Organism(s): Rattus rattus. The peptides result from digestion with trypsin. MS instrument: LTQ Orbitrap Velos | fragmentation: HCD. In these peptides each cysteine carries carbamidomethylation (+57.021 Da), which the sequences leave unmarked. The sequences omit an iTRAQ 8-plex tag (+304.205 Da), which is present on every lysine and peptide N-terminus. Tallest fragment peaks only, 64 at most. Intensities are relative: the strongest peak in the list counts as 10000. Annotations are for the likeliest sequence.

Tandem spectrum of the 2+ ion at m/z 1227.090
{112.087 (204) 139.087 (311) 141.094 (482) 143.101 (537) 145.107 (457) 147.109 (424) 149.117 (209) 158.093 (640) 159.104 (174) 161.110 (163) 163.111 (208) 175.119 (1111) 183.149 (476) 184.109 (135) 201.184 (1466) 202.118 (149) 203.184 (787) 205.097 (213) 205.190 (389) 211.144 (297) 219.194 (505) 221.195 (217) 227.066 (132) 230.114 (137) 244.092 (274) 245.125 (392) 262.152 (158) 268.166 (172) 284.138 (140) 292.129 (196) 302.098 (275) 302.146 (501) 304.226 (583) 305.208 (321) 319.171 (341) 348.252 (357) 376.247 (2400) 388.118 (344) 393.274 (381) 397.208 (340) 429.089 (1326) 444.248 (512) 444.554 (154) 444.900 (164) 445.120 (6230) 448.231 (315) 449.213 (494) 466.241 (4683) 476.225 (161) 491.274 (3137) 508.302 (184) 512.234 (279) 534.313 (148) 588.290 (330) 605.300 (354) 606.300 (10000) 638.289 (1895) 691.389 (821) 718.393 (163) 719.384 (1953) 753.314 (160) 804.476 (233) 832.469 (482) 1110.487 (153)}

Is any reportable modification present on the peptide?
No.

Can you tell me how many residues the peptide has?
Length: 20 residues.

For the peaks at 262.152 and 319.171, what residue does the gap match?
The spacing comes out at 57.019. That corresponds to glycine (G), residue mass 57.021.

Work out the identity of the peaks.
175.119 -> y1+ +R, 262.152 -> y2+ +S, 319.171 -> y3+ +G, 466.241 -> y4+ +F, 638.289 -> y6+ +GD, 753.314 -> y7+ +D, 1110.487 -> y10+ +QTQ, 376.247 -> b1+ +A, 491.274 -> b2+ +D, 606.300 -> b3+ +D, 719.384 -> b4+ +L, 832.469 -> b5+ +L, 158.093 -> y1-NH3+, 245.125 -> y2-NH3+, 302.146 -> y3-NH3+, 448.231 -> y4-H2O+, 449.213 -> y4-NH3+, 588.290 -> b3-H2O+, 348.252 -> a1+, 691.389 -> a4+, 804.476 -> a5+, 183.149 -> int(LP-CO), 202.118 -> int(QT-CO), 205.097 -> int(FG), 211.144 -> int(LP), 230.114 -> int(QT), 244.092 -> int(DQ), 268.166 -> int(PLG), 292.129 -> int(FGS), 302.098 -> int(GED), 397.208 -> int(PLGE), 512.234 -> int(PLGED), 112.087 -> imm(R-NH3), 305.208 -> intact tag

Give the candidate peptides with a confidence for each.
ADDLLPLGEDQTQDGDFGSR (0.99)

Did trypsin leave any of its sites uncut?
None present.

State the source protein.
U4/U6.U5 tri-snRNP-associated protein 1 (Sart1, Q5XIW8, Rattus norvegicus), residues 420 to 439.